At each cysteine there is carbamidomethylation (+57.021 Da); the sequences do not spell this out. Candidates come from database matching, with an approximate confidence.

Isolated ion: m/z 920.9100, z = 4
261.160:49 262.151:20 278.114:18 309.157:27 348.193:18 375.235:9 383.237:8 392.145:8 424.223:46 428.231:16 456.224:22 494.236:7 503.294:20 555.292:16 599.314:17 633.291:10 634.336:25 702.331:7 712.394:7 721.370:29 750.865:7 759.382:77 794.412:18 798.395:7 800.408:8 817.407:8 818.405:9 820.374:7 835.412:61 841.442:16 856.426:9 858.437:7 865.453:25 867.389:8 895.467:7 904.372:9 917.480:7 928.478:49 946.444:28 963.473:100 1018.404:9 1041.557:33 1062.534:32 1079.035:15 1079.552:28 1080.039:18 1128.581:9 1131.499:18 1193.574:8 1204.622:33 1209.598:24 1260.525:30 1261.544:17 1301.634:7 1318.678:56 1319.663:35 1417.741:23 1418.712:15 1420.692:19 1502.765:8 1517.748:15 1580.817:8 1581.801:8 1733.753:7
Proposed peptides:
1. GGYYYYHNLETQEGGWDEPPNFVQNSMQLSR as its M+1 isotope: 0.55
2. GGYYYYHNLETQ[Deamidated]EGGWDEPPNFVQNSMQLSR: 0.35
From protein: Ras GTPase-activating-like protein IQGAP1 (IQGAP1, P46940) | Organism: Homo sapiens | Observed mass: 3679.611 Da (M+1 peak)
Fragment matches, assuming the first: 262.15 [y(2)], 278.11 [b(3)], 309.16 [y(5)-NH3^2], 375.24 [y(3)], 456.22 [internal PPNF], 494.24 [internal HNLE], 503.29 [y(4)], 555.29 [internal PPNFV], 634.34 [y(5)], 702.33 [y(12)-NH3^2], 721.37 [y(6)], 750.87 [y(13)-NH3^2], 759.38 [y(13)^2], 817.41 [y(7)-H2O], 818.41 [y(7)-H2O isotope], 835.41 [y(7)], 904.37 [b(7)], 946.44 [y(8)-NH3], 963.47 [y(8)], 1018.40 [b(8)], 1062.53 [y(9)], 1131.50 [b(9)], 1209.60 [y(10)], 1260.53 [b(10)], 1420.69 [y(12)], 1517.75 [y(13)]

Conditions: This one is from Homo sapiens. Sample details: material: colon mucosa biopsy (sigmoid); clinical group: healthy control; method: nanoLC C18, Q Exactive Plus, positive DDA, label-free. Protein cleavage by trypsin. The data were collected using HCD fragmentation.